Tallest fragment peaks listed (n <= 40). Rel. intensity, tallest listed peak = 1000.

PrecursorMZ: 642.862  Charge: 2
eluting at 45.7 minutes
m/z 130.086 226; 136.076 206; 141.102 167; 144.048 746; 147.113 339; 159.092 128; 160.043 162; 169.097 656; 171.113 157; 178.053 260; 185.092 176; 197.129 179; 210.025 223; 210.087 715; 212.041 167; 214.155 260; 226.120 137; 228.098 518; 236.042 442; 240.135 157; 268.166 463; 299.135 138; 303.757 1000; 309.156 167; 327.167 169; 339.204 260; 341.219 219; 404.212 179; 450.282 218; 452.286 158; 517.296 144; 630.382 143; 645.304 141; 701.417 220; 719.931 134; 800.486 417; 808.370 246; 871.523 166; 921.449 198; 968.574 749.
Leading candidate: GTSAPAVALLGAEK
Posterior probability: 99%
Mods: none; Molecular formula: C56H97N15O19; Explained intensity: 38%; Bonds covered: 8 of 13; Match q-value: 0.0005; Species: Equus caballus; Observed mass: 1283.709 Da; Stretches of unproven order: G1-A4, G11-E13
Peak identities:
  130.086 y1-NH3
  147.113 y1
  228.098 b3-H2O
  240.135 APA internal
  268.166 PAV internal
  299.135 b4-H2O
  327.167 SAPA internal
  339.204 APAV internal
  404.212 y4
  452.286 PAVAL internal
  517.296 y5
  630.382 y6
  701.417 y7
  800.486 y8
  871.523 y9
  968.574 y10

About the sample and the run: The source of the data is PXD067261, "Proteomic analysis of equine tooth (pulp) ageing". Species of origin: Equus caballus. Enzymatic digestion was performed using trypsin. For these measurements the instrument was Q Exactive HF.